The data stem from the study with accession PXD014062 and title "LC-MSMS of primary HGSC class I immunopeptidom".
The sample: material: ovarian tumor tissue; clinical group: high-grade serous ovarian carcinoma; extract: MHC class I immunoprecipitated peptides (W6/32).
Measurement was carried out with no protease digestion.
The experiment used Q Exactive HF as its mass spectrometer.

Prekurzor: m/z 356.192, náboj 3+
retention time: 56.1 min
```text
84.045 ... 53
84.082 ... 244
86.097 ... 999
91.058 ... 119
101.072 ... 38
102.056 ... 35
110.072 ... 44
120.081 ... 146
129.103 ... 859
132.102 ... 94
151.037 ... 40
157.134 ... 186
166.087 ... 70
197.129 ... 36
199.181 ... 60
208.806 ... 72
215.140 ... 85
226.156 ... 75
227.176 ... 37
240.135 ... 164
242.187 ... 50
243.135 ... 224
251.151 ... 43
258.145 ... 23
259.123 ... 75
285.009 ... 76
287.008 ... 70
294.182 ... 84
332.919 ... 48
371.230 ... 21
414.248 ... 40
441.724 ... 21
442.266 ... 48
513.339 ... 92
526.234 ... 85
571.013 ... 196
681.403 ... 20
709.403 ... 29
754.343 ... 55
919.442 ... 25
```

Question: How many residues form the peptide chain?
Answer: 9 residues.

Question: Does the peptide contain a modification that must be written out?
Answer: Modifications to report: none.

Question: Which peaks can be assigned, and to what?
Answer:
y1	166.09
y2	294.18
y4	526.23
y6	754.34
y7 2+	441.72
b4	442.27
a2	157.13
internal-LKE	371.23
imm E-H2O	84.05
imm K-NH3	84.08
imm L/I	86.10
imm E	102.06
imm F	120.08

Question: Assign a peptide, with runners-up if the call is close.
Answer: ALKEVCEKF
Certainty: high

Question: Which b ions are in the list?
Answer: b4.